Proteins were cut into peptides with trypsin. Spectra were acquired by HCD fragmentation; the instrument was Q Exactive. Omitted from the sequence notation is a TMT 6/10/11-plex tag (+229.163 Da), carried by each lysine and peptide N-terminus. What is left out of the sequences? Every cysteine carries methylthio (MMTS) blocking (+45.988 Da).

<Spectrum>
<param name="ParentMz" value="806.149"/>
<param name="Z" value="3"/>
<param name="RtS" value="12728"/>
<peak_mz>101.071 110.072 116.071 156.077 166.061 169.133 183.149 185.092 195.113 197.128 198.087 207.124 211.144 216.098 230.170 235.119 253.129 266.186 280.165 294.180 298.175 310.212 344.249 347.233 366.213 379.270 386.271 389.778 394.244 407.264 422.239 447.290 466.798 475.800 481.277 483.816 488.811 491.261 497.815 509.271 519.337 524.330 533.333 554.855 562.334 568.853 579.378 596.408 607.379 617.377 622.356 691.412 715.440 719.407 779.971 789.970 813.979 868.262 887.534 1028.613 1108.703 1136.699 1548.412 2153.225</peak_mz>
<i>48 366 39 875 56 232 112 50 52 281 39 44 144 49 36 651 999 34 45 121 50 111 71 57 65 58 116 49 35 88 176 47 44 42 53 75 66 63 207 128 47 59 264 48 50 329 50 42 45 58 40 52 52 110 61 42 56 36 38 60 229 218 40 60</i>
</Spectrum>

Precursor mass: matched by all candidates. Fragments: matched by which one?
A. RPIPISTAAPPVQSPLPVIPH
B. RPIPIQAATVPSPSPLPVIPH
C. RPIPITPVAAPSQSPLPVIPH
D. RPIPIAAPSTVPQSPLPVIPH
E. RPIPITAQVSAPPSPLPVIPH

Answer: A, RPIPISTAAPPVQSPLPVIPH.

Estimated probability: 99%
Annotated peaks:
101.07,Q immonium
110.07,H immonium
156.08,y1
169.13,PV-CO internal
183.15,PI-CO internal
185.09,SP internal
195.11,PP internal
197.13,PV internal
198.09,QS-H2O internal
211.14,PI internal
216.10,QS internal
230.17,cleaved tag
235.12,y2-H2O
253.13,y2
280.17,PIS-H2O internal
294.18,PPV internal
298.18,PIS internal
310.21,LPV internal
347.23,b4 2+
366.21,y3
386.27,b1
407.26,PLPV internal
422.24,PPVQ internal
447.29,b6 2+
488.81,b7-H2O 2+
497.82,b7 2+
509.27,PPVQS internal
524.33,b8-H2O 2+
533.33,b8 2+
562.33,y5
568.85,b9 2+
579.38,b3-NH3
596.41,b3
617.38,b10 2+
622.36,PVQSPL internal
715.44,b12 2+
813.98,b14-H2O 2+
1108.70,a9
1136.70,b9